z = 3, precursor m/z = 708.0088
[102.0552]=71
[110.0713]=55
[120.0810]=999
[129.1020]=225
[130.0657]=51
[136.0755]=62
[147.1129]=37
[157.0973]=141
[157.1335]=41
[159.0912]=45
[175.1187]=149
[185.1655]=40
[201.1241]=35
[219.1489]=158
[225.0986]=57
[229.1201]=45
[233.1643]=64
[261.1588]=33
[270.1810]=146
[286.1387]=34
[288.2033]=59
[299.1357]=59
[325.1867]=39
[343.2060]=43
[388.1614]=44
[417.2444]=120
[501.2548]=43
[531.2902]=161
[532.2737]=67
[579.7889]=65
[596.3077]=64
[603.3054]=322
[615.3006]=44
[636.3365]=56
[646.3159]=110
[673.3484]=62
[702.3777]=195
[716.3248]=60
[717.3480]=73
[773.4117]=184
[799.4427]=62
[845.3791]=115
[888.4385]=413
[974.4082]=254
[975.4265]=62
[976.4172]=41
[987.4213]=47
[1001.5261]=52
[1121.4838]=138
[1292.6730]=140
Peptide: SHYLNTEEFIDAVADELR
Confidence: high
Runners-up: none
Modified residues: none; Elemental formula: C93H140N24O33; Precursor mass error: +1.5 ppm; Measured neutral mass: 2121.005 Da
Fragment assignments: immonium F (120.0810); y8 (888.4385); y5 (603.3054); b8 (974.4082); y6 (702.3777); y7 (773.4117); y1 (175.1187); b9 (1121.4838); y3 (417.2444); b7 (845.3791); immonium E (102.0552); y4 (532.2737); int(FI-28) (233.1643); immonium Y (136.0755); b6 (716.3248); y2 (288.2033); b2 (225.0986); immonium H (110.0713); y9 (1001.5261); int(ID) (229.1201); b3 (388.1614); b4 (501.2548); int(ID-28) (201.1241); int(DAV) (286.1387); int(FI) (261.1588)

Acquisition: Digested with trypsin. Mass spectrometer: Q Exactive.